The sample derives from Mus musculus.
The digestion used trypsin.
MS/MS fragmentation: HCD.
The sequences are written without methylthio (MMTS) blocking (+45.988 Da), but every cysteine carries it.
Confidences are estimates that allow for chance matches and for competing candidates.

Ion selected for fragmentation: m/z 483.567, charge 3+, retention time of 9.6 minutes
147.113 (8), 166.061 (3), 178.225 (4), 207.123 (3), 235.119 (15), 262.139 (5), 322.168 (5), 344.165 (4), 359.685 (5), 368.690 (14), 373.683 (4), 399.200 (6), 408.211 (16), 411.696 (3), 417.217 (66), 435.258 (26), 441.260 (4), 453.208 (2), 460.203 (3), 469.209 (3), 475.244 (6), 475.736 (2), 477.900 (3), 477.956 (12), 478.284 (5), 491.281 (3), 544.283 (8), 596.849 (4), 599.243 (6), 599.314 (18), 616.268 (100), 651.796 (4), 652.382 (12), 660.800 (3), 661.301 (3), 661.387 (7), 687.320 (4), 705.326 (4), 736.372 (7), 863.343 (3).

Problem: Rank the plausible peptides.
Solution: RESQDPHSIHDK
Estimated confidence: 0.99
Alternatives: n/a

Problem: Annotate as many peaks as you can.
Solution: 147.113 y1; 207.123 internal PH-CO; 235.119 internal PH; 262.139 y2; 359.685 y6-H2O 2+; 368.690 y6 2+; 399.200 y3; 408.211 y7-H2O 2+; 417.217 y7 2+; 453.208 internal SIHD; 460.203 b8-H2O 2+; 469.209 b8 2+; 475.244 internal HSIH; 599.243 b5-NH3; 599.314 y5; 616.268 b5; 651.796 b11 2+; 687.320 internal PHSIHD; 736.372 y6

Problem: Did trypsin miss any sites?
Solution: The number of missed sites is 1: after R1.